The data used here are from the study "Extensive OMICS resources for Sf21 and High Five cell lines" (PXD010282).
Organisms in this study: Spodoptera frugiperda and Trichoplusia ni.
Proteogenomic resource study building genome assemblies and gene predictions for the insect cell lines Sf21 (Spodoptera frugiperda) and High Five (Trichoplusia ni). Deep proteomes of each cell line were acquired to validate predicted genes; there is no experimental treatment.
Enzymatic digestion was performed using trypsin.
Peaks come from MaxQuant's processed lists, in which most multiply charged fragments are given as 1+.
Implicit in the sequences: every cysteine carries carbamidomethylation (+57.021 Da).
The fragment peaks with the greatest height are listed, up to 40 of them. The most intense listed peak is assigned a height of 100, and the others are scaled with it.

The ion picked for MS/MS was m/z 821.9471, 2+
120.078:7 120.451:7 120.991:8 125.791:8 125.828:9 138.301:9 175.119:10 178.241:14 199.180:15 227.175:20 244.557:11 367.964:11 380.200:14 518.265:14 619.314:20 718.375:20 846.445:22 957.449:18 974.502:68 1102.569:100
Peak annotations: 175.119 y1; 199.180 a2; 227.175 b2; 518.265 y5; 619.314 y6; 718.375 y7; 846.445 y8; 974.502 y9; 1102.569 y10
Suggested sequence: ILNSLQQQVTSAGQR
Reliability: confident
Other candidates: none close
Molecular formula: C68H119N23O24; Monoisotopic mass: 1641.8798 Da; Mass error: -0.1 ppm; Matched intensity: 71%; Protein match: Trafficking protein particle complex subunit 12 (LOC113494391, A0A7E5VJN8); Species: Trichoplusia ni; Precursor neutral mass: 1641.880 Da